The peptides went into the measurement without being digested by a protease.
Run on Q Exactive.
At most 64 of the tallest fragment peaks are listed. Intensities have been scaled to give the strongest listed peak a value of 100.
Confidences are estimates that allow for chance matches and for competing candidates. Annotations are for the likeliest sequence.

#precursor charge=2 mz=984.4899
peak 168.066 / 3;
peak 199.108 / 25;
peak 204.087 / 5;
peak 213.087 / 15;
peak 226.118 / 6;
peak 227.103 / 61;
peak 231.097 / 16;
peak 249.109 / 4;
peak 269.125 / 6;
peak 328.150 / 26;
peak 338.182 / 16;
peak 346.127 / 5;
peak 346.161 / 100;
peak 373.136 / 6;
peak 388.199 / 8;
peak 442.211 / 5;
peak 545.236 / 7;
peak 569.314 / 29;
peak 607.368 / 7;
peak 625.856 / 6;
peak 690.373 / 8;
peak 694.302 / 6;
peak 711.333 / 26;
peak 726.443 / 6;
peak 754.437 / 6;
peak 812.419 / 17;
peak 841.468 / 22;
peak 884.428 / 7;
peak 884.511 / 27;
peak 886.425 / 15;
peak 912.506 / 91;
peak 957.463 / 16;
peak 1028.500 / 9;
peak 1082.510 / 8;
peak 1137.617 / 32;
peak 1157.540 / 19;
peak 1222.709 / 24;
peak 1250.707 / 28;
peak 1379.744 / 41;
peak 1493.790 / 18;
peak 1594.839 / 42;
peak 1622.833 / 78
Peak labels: 199.108 EP-28 internal; 226.118 PQ internal; 227.103 EP internal; 231.097 y2-18; 249.109 y2; 328.150 y3-18; 338.182 b3; 346.161 y3; 373.136 ENE internal; 569.314 b10(2+); 607.368 b5; 625.856 b11(2+); 690.373 b12(2+); 711.333 PQIENE internal; 726.443 a6; 754.437 b6; 841.468 b7; 884.511 a8; 912.506 b8; 1137.617 b10; 1222.709 a11; 1250.707 b11; 1379.744 b12; 1493.790 b13; 1594.839 a14; 1622.833 b14
Proposed sequence: SLHLRFSAPQIENEPET
Est. probability: 90%
Other candidates: nothing close
Modifications: none
Elemental formula: C86H134N24O29
Theoretical neutral mass: 1966.9749 Da
Matched intensity: 83%
Neutral mass: 1966.965 Da
Stretches of unproven order: S1-H3, L4-R5, P9-Q10, E16-T17